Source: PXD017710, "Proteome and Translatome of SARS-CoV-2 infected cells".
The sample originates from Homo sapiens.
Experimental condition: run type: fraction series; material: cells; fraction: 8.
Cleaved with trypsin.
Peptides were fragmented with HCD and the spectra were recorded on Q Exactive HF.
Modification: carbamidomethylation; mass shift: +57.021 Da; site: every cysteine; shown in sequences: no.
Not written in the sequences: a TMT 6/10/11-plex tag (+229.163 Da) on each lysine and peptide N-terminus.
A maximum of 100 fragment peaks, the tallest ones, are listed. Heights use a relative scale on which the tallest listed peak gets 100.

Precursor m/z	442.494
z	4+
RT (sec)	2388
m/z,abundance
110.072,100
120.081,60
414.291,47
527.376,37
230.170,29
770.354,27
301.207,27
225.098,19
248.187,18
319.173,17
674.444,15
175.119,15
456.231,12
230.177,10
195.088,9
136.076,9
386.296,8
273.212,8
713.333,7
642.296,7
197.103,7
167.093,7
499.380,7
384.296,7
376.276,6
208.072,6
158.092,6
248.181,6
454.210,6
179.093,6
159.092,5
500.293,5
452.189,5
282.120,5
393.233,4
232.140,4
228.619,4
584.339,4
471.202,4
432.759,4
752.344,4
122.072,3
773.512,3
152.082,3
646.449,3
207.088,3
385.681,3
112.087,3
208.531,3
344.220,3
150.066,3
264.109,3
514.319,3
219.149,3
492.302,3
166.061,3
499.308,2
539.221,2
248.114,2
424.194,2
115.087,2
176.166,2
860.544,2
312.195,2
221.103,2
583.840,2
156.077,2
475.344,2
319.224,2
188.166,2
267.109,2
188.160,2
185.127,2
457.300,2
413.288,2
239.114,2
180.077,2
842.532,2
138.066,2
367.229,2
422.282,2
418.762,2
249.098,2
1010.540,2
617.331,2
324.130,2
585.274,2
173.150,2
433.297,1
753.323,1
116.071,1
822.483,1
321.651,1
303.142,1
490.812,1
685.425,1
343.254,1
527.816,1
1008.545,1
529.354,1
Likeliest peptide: ALIFVSHGAGEHSGR 99%
Molecular formula: C75[13C]4H124N23[15N]O22 | Cleavages seen: 14 of 14 | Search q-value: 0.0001 | Neutral mass: 1765.947 Da
Assigned peaks:
m/z 110.072: Imm-H
m/z 120.081: Imm-F
m/z 414.291: b2
m/z 527.376: b3
m/z 230.170: intact tag
m/z 770.354: y8
m/z 301.207: b1
m/z 225.098: internal-SH
m/z 319.173: y3
m/z 674.444: b4
m/z 175.119: y1
m/z 456.231: y4
m/z 195.088: internal-HG
m/z 386.296: a2
m/z 273.212: a1
m/z 713.333: y7
m/z 642.296: y6
m/z 197.103: internal-SH-CO
m/z 167.093: internal-HG-CO
m/z 499.380: a3
m/z 158.092: y1-NH3
m/z 454.210: y9++
m/z 282.120: internal-SHG
m/z 232.140: y2
m/z 228.619: y4++
m/z 752.344: y8-H2O
m/z 773.512: b5
m/z 646.449: a4
m/z 207.088: internal-SH-H2O
m/z 385.681: y8++
m/z 112.087: Imm-R-NH3
m/z 264.109: internal-SHG-H2O
m/z 499.308: b7++
m/z 860.544: b6
m/z 267.109: internal-EH
m/z 239.114: internal-EH-CO
m/z 842.532: b6-H2O
m/z 249.098: internal-EH-H2O
m/z 324.130: internal-GEH
m/z 585.274: y5
m/z 753.323: y8-NH3
m/z 321.651: y6++
m/z 303.142: y9+++
m/z 527.816: b8++